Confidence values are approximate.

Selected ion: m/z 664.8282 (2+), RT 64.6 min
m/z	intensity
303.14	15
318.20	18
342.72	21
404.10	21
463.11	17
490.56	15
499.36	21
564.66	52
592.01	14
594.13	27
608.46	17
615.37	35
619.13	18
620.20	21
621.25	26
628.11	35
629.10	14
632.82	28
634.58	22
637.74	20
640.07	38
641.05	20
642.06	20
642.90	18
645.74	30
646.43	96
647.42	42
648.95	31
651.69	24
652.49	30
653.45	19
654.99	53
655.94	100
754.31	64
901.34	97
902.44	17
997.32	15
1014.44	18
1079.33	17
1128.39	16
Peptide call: VTNLFC[Carbamidomethyl]FEHR[Label:13C(6)] (99%)
Modified residues: carbamidomethylation on C6 and a heavy SILAC label on R10
Elemental formula: C53[13C]6H87N17O16S
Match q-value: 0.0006
Precursor neutral mass: 1327.642 Da
Order taken from the database: F7-E8, H9-R10
Fragment annotation:
mz,ion
318.20,y2
564.66,y8 2+
594.13,y4
615.37,y9 2+
655.94,precursor-H2O 2+
754.31,y5
901.34,y6
902.44,y6 M+1
997.32,y7-NH3
1014.44,y7
1128.39,y8

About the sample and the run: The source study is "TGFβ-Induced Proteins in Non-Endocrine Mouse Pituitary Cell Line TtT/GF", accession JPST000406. Origin (species): Mus musculus. Recorded for this sample: strain: TtT/GF; material: cultured cells; silac mix: vehicle (light) and TGFβ (heavy); fraction: fraction 16. Digestion was done with trypsin. Instrument = LTQ Orbitrap. The fragment scans are low resolution (about ±0.5 m/z).